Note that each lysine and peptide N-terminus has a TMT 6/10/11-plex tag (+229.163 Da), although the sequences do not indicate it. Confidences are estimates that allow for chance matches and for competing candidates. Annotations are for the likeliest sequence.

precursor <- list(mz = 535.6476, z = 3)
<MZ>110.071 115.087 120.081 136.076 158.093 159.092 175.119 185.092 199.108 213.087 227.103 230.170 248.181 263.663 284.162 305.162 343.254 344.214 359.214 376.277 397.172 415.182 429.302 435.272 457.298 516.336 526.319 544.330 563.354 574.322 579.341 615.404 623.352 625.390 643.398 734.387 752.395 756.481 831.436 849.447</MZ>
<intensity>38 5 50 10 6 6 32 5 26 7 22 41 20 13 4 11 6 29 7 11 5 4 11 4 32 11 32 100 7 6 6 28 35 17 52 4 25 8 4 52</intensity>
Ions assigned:
175.12 → y1 +R
435.27 → y3 +LF
623.35 → y5 +ST
752.40 → y6 +E
849.45 → y7 +P
344.21 → b1 +N
457.30 → b2 +L
544.33 → b3 +S
643.40 → b4 +V
756.48 → b5 +L
158.09 → y1-NH3
305.16 → y2-NH3
734.39 → y6-H2O
831.44 → y7-H2O
526.32 → b3-H2O
625.39 → b4-H2O
429.30 → a2
516.34 → a3
615.40 → a4
199.11 → int(PE-CO)
227.10 → int(PE)
415.18 → int(PEST)
120.08 → Imm-F
230.17 → intact tag
Peptide: NLSVLPESTLFR (very high, 99%)
Mods: only the fixed ones; Molecular formula: C70[13C]4H122N17[15N]O21; Theoretical neutral mass: 1603.9136 Da; Precursor mass error: +4.6 ppm; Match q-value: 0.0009; Source protein: DNA replication ATP-dependent helicase/nuclease DNA2 (DNA2, P51530); Organism: Homo sapiens; Stretches of unproven order: S8-T9, L10-F11

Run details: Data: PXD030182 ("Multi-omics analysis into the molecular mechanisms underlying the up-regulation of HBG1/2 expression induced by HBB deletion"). Sample: Homo sapiens. The sample: strain: HUDEP2; material: cells; mixed conditions: wild type and HBB knockout. enzyme=trypsin. The instrument in this experiment was LTQ Orbitrap; ions were fragmented by HCD.